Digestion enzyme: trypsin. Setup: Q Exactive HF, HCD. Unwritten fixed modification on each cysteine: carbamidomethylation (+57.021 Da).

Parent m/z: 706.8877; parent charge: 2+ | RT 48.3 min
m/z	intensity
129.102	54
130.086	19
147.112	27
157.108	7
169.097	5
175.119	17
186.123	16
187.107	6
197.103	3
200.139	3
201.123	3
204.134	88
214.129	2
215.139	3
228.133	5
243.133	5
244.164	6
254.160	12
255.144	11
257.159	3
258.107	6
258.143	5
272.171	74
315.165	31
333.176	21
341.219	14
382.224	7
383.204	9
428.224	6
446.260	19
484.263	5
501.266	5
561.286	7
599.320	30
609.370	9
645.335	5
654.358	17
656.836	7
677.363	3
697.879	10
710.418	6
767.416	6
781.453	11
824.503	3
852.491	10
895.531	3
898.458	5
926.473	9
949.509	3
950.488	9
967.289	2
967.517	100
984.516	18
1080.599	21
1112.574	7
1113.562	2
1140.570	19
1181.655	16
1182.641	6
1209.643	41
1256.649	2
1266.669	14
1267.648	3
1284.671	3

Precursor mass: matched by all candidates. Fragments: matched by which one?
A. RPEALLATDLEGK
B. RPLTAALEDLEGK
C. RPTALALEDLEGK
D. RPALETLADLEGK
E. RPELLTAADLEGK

E, RPELLTAADLEGK. Matched b and y ions stand at 14 for A, 13 for B, 13 for C, 14 for D and 16 for E.

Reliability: 99%
Explained peaks:
  129.102 y1-H2O
  130.086 y1-NH3
  147.112 y1
  186.123 y2-H2O
  187.107 y2-NH3
  204.134 y2
  215.139 internal-LT
  243.133 internal-EL
  254.160 b2
  258.107 internal-AAD
  315.165 y3-H2O
  333.176 y3
  382.224 b7-H2O++
  383.204 b3
  446.260 y4
  484.263 b9++
  561.286 y5
  609.370 b5
  697.879 p-H2O++
  710.418 b6
  781.453 b7
  852.491 b8
  949.509 b9-H2O
  950.488 b9-NH3
  967.517 b9
  1080.599 b10
  1181.655 a11
  1209.643 b11
  1266.669 b12